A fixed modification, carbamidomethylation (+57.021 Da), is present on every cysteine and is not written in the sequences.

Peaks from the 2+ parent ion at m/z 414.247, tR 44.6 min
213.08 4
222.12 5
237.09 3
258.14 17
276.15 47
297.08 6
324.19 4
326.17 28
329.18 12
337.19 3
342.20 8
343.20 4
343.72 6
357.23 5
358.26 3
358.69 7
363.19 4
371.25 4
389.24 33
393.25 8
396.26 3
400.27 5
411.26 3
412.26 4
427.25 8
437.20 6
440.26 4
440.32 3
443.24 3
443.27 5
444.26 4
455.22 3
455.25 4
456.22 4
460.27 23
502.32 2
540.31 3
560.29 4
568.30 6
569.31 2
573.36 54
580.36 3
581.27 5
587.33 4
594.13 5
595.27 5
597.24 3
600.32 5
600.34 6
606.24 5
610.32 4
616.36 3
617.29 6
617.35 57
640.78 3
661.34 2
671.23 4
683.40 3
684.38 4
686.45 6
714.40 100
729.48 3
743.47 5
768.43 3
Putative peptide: IPDLIEK (98%)
Molecular formula: C38H66N8O12 | Cleavages seen: 5 of 6 | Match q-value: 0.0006
Assignments: 258.14 [y2-H2O], 276.15 [y2], 326.17 [b3], 342.20 [internal-DLI], 389.24 [y3], 502.32 [y4], 568.30 [internal-PDLIE], 600.32 [y5-NH3], 617.35 [y5], 714.40 [y6]

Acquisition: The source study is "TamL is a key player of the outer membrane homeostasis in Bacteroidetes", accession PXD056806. This one is from Flavobacterium johnsoniae. Experimental condition: medium: CYE medium. The proteins had been digested by trypsin. The instrument in this experiment was timsTOF Pro.